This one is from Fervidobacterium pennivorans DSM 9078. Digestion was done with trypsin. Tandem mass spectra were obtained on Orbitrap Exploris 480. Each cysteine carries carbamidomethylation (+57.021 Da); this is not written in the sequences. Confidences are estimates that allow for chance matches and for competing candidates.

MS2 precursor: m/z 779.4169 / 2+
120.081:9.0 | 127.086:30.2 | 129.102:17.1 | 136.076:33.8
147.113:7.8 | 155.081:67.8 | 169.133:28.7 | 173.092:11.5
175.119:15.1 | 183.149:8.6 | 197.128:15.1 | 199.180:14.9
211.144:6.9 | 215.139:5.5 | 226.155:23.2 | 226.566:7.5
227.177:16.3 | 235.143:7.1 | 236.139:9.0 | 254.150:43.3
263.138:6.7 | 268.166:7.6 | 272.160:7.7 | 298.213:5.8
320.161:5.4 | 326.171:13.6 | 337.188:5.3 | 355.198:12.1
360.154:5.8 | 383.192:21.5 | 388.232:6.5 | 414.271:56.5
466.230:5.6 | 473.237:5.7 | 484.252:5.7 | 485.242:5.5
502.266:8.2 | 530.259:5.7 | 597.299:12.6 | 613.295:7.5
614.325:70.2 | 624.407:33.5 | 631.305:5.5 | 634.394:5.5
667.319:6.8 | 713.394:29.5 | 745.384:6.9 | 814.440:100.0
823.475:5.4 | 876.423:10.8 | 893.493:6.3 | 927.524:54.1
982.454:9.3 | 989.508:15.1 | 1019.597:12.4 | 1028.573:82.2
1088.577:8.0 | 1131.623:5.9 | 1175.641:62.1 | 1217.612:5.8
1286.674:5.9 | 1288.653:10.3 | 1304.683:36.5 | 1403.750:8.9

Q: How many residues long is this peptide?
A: 14 residues long.

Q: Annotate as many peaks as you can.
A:
| m/z | ion |
|---|---|
| 120.081 | immonium F |
| 127.086 | a2 |
| 155.081 | b2 |
| 169.133 | int. PV-CO |
| 175.119 | y1 |
| 197.128 | int. PV |
| 215.139 | int. TI |
| 226.155 | a3 |
| 236.139 | b3-H2O |
| 254.150 | b3 |
| 326.171 | int. PVE |
| 355.198 | a4 |
| 383.192 | b4 |
| 388.232 | y3 |
| 473.237 | int. PVEF |
| 502.266 | a5 |
| 530.259 | b5 |
| 597.299 | y5-NH3 |
| 613.295 | b6-H2O |
| 614.325 | y5 |
| 631.305 | b6 |
| 713.394 | y6 |
| 814.440 | y7 |
| 927.524 | y8 |
| 1028.573 | y9 |
| 1175.641 | y10 |
| 1286.674 | y11-H2O |
| 1304.683 | y11 |
| 1403.750 | y12 |

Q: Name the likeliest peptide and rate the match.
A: {"GPVEFTITVPENVR": "very high"}
Probable second peptide in the scan: TAVAEVLMVNDEIR, 2+, precursor 780.41. Ions: b2 173.092, b3 272.160, y6 745.384, y7 876.423, y8 989.508, y9 1088.577, y10 1217.612, y11 1288.653